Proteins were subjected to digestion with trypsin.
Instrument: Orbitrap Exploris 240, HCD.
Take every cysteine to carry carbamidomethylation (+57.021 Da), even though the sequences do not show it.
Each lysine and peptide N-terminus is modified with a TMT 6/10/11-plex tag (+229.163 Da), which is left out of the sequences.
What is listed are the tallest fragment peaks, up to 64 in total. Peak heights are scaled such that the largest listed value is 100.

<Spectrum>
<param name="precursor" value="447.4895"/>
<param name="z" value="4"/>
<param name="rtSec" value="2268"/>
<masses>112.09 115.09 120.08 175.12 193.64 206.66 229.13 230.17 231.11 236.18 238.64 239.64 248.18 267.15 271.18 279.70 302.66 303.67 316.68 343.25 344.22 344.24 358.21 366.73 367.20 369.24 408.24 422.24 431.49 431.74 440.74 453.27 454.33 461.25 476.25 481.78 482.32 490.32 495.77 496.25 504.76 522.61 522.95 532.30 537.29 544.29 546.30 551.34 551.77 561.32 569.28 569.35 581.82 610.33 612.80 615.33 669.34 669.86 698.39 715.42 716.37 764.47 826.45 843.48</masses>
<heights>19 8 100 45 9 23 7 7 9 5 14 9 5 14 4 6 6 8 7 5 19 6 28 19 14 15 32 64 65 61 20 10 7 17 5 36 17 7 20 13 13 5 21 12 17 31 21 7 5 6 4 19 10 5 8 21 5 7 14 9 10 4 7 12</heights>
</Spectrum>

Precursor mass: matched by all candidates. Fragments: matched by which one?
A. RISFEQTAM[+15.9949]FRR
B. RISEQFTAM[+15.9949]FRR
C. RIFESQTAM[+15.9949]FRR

Answer: B
Totals of matched b and y ions: 6 for A, 10 for B and 6 for C.

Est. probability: 0.99
Peak annotations: y1 = 175.12 | y3++ = 239.64 | b1++ = 193.64 | b4 = 715.42 | b4++ = 358.21 | b5 = 843.48 | b5++ = 422.24 | b6++ = 495.77 | b7++ = 546.30 | b8++ = 581.82 | y3-NH3 = 461.25 | y4-CH4SO = 561.32 | b2-NH3 = 482.32 | b3-NH3 = 569.35 | b4-NH3 = 698.39 | b5-NH3 = 826.45 | b7-H2O++ = 537.29 | prec-CH4SO++++ = 431.49 | imm. R-NH3 = 112.09 | imm. F = 120.08 | cleaved tag = 230.17 | prec-CH4SO++++ iso1 = 431.74